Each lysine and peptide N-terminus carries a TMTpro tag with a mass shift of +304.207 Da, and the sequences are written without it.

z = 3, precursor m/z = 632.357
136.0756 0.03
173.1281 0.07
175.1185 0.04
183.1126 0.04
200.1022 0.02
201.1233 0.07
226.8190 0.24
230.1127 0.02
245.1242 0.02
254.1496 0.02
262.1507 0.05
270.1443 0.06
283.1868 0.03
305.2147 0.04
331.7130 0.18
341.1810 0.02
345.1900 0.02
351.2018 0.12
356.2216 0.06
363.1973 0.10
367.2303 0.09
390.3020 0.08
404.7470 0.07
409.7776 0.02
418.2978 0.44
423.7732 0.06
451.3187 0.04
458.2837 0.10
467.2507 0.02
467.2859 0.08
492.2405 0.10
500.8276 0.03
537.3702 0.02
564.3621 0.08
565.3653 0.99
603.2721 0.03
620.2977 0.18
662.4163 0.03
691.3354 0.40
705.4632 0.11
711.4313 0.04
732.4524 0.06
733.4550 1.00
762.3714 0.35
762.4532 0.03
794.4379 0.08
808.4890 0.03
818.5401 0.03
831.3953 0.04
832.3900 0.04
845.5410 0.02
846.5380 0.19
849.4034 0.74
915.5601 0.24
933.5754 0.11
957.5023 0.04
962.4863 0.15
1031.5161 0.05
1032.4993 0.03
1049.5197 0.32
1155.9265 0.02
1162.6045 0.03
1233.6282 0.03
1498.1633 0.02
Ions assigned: 173.1281: internal IS-CO | 175.1185: y1 | 183.1126: internal IS-H2O | 200.1022: internal AQ | 201.1233: internal IS | 230.1127: internal SAA | 245.1242: y2-NH3 | 262.1507: y2 | 305.2147: intact tag | 345.1900: y3-H2O | 363.1973: y3 | 390.3020: a1 | 418.2978: b1 | 492.2405: y4 | 537.3702: a2 | 565.3653: b2 | 603.2721: y5-NH3 | 620.2977: y5 | 662.4163: b3 | 691.3354: y6 | 705.4632: a4 | 733.4550: b4 | 762.3714: y7 | 818.5401: a5 | 831.3953: y8-H2O | 846.5380: b5 | 849.4034: y8 | 915.5601: b6-H2O | 933.5754: b6 | 962.4863: y9 | 1031.5161: y10-H2O | 1032.4993: y10-NH3 | 1049.5197: y10 | 1162.6045: y11
ID: IFPAISLSAAQETSR (almost certain)
Chemical formula: C78[13C]7H140N20[15N]2O26; Calculated monoisotopic mass: 1894.0485 Da; Bond coverage: 14 of 14; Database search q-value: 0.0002; Species: Bdellovibrio bacteriovorus; Precursor neutral mass: 1894.049 Da
Likely also present: LFNDYMPPYK (3+), giving 451.3187: y1 | 711.4313: y3 | 794.4379: b4 | 808.4890: y4 | 957.5023: b5

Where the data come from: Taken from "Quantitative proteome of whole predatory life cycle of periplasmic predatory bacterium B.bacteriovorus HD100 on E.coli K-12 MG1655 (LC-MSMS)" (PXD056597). Organism of origin: Bdellovibrio bacteriovorus HD100. Sample details: strain: HD100 and K-12 MG1655; material: cell pellet; genotype: wild type; medium: Ca/HEPES buffer. The proteins had been digested by trypsin. Spectrometer: Orbitrap Fusion Lumos.